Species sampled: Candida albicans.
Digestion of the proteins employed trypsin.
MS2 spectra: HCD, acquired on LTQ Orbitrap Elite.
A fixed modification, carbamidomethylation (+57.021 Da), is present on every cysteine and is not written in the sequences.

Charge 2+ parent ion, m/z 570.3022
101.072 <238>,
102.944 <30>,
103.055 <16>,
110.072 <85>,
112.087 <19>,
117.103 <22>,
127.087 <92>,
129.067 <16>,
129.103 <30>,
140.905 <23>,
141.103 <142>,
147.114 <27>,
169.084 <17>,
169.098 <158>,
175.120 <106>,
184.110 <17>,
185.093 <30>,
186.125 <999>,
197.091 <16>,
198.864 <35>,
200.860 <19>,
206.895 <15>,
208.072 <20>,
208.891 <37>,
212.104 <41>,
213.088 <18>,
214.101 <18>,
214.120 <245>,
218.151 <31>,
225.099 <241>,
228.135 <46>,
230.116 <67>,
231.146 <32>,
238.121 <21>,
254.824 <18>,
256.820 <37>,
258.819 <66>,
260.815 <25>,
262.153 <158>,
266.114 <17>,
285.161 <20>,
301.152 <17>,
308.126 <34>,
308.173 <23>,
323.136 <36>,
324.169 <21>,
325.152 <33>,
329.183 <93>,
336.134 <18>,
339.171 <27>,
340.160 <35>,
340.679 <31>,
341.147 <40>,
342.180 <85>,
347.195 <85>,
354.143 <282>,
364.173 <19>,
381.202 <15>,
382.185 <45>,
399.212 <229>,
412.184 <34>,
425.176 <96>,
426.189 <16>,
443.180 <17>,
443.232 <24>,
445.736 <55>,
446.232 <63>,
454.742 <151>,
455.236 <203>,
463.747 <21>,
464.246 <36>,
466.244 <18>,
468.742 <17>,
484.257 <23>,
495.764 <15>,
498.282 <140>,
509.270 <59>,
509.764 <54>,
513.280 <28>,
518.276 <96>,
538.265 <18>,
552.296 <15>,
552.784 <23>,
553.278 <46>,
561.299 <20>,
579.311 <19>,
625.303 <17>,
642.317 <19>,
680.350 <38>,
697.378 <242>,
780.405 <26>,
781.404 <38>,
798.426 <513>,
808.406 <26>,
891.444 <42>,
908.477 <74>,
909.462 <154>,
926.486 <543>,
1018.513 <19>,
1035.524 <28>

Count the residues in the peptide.
Peptide length = 10 residues.

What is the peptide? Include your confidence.
NVQTQAVHSR
Estimated probability: 99%
Runners-up: none in contention

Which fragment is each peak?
{"101.072": "imm(Q)", "110.072": "imm(H)", "112.087": "imm(R-NH3)", "175.120": "y1", "186.125": "a2", "197.091": "b2-NH3", "212.104": "internal-QT-H2O", "214.120": "b2", "225.099": "internal-HS", "228.135": "internal-VQ", "230.116": "internal-QT", "262.153": "y2", "285.161": "y5++", "301.152": "internal-TQA", "308.173": "internal-AVH", "324.169": "b3-H2O", "325.152": "b3-NH3", "329.183": "internal-VQT", "340.679": "y6-NH3++", "342.180": "b3", "381.202": "y3-H2O", "382.185": "y3-NH3", "399.212": "y3", "443.232": "b4", "454.742": "y8-H2O++", "455.236": "y8-NH3++", "463.747": "y8++", "498.282": "y4", "513.280": "y9++", "552.296": "y5-NH3", "553.278": "b5-H2O", "561.299": "prec-H2O++", "625.303": "b6-NH3", "680.350": "y6-NH3", "697.378": "y6", "781.404": "y7-NH3", "798.426": "y7", "908.477": "y8-H2O", "909.462": "y8-NH3", "926.486": "y8"}

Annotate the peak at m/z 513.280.
m/z 513.280 is due to y9++, that is, the last 9 residues (VQTQAVHSR), charge 2+.

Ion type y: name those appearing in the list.
y1, y2, y3, y4, y5, y6, y7, y8 and y9.